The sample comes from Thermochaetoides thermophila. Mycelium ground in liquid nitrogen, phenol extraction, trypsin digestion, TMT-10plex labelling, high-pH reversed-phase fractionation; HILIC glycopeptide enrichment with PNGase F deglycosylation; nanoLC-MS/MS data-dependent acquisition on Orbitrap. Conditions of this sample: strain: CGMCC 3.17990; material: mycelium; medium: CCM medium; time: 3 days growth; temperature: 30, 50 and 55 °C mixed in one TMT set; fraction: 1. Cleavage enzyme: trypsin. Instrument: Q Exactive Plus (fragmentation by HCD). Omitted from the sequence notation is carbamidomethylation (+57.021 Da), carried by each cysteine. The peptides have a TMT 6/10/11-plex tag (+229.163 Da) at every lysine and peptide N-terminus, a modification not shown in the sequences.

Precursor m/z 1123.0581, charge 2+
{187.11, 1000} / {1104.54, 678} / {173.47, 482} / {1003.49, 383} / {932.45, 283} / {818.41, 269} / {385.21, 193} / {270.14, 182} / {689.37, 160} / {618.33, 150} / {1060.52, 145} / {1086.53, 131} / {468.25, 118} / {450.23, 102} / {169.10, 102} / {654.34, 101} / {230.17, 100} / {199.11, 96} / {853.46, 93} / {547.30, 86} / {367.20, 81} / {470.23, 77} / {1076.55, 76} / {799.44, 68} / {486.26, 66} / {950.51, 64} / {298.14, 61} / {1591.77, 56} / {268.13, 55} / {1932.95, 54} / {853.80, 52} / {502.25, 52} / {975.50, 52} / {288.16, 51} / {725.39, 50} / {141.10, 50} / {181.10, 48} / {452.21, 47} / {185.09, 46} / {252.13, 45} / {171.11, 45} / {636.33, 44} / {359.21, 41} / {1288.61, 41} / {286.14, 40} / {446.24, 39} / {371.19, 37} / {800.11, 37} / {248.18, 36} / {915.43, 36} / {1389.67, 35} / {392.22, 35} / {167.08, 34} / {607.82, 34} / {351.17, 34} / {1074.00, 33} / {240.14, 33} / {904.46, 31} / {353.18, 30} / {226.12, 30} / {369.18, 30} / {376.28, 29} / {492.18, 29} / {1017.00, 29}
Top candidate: ESTAAENATPSTTTPATPTPA
Confidence: confident
Alternative assignments: -
Mods: only the fixed ones | Elemental formula: C91[13C]4H154N23[15N]O38 | Calculated monoisotopic mass: 2244.0960 Da | Precursor error: +2.5 ppm | Explained intensity: 73% | Backbone bonds with an ion: 16 of 20 | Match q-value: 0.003 | Source protein: RNA polymerase II degradation factor 1 (CTHT_0035110, G0S6P4) | Location: 206-226 | Precursor neutral mass: 2244.102 Da | Specificity: one end was not made by the enzyme
Fragment ions: 167.08 int(PS-H2O); 169.10 y2-H2O; 171.11 int(TP-CO); 181.10 int(TP-H2O); 185.09 int(PS); 187.11 y2; 199.11 int(TP); 230.17 whole tag; 268.13 int(TPS-H2O); 270.14 y3-H2O; 286.14 int(TPS); 288.16 y3; 359.21 b1; 367.20 y4-H2O; 371.19 int(TTPA); 385.21 y4; 446.24 b2; 468.25 y5-H2O; 486.26 y5; 547.30 b3; 618.33 b4; 636.33 y7-H2O; 654.34 y7; 689.37 b5; 818.41 b6; 904.46 a7; 915.43 b7-NH3; 932.45 b7; 975.50 a8; 1003.49 b8; 1076.55 a9; 1086.53 b9-H2O; 1104.54 b9; 1288.61 b11; 1389.67 b12; 1591.77 b14